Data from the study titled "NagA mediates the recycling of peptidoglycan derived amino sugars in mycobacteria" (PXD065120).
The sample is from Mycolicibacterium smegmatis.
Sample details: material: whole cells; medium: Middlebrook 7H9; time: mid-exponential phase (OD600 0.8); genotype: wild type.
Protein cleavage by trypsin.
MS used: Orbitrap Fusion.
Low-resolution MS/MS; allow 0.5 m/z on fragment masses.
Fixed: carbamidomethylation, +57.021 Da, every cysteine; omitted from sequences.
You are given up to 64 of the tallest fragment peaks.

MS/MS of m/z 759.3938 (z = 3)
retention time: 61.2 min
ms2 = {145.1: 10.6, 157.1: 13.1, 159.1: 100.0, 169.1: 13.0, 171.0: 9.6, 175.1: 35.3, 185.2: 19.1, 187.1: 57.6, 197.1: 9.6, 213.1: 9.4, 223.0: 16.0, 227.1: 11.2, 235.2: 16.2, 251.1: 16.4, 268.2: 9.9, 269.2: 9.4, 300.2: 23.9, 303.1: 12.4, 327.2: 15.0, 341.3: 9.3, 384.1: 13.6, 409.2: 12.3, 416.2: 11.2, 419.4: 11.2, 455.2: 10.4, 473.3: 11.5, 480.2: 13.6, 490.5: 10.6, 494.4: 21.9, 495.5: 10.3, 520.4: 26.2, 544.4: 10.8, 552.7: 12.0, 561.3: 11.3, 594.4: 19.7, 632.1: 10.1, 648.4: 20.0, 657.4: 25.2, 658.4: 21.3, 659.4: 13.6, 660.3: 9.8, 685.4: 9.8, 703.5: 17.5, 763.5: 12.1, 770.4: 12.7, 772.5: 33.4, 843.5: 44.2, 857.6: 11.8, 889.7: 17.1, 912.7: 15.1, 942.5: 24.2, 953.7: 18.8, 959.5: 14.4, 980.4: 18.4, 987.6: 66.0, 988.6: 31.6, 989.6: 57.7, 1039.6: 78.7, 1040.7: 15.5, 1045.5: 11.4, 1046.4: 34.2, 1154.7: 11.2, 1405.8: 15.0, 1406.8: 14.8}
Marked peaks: 175.1 y1, 561.3 y5, 648.4 y6, 987.6 y9, 494.4 y9^2, 1405.8 y13, 703.5 y13^2, 953.7 y17^2, 1045.5 y19^2, 187.1 b2, 300.2 b3, 157.1 y1-H2O, 473.3 y4-NH3, 169.1 b2-H2O, 159.1 a2, 843.5 a8, 544.4 b10-H2O^2 or y5-NH3, 988.6 y9 isotope, 1406.8 y13 isotope
Best hit: SVLAEYAHPHALPELSAVSER (0.90)
PTMs: none; Formula: C101H158N28O32; Monoisotopic mass: 2275.1597 Da; Precursor mass error: -0.1 ppm; Share of listed intensity explained: 41%; Precursor neutral mass: 2275.160 Da